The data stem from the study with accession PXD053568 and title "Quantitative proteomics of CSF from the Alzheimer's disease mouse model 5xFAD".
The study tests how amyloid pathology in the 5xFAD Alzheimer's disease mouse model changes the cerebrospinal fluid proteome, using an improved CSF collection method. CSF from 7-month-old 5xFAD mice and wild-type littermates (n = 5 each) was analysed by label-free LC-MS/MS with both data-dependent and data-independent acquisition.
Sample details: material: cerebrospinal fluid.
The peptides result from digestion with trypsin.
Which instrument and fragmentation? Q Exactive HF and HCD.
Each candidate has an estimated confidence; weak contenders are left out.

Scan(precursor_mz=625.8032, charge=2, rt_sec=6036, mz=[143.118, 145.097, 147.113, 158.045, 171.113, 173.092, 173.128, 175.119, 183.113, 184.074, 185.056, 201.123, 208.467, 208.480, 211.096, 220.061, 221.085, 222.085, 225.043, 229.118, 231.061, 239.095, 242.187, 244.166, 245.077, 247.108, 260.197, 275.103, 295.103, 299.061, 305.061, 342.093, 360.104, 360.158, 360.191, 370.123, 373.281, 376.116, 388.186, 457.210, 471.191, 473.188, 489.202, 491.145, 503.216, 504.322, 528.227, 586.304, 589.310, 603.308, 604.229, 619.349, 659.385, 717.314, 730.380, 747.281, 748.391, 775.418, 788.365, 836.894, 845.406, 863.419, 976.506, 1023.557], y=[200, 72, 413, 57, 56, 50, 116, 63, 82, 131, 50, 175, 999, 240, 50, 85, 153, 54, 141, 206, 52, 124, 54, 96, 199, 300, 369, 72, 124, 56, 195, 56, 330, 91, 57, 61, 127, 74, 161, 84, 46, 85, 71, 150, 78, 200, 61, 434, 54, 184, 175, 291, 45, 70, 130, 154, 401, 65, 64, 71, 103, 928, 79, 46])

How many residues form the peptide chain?
The peptide has 10 residues.

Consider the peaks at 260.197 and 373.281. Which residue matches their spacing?
The observed gap, 113.084, agrees with the residue mass of leucine or isoleucine (L/I), 113.084.

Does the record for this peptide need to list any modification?
Yes, specifically cyclisation to pyroglutamate on the N-terminus.

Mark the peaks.
y1 = 147.113 | y2-H2O = 242.187 | a2 = 247.108 | y2 = 260.197 | b2 = 275.103 | int(DED-H2O) = 342.093 | int(DED) = 360.104 | int(DML) = 360.158 | a3 = 360.191 | y3 = 373.281 | int(EDM) = 376.116 | b3 = 388.186 | int(LDED) = 473.188 | int(EDML) = 489.202 | int(DEDM) = 491.145 | b4 = 503.216 | y4 = 504.322 | y5 = 619.349 | y6-H2O = 730.380 | b6 = 747.281 | y6 = 748.391 | y7-H2O = 845.406 | y7 = 863.419 | y8 = 976.506

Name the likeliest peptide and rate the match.
[-17.0265]-QYLDEDMLLK
Confidence: secure
Not ruled out: none in contention

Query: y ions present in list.
y1, y2, y3, y4, y5, y6, y7 and y8.

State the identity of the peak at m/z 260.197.
Ion: y2. m/z: 260.197. Corresponds to the last 2 residues (LK), charge 1+.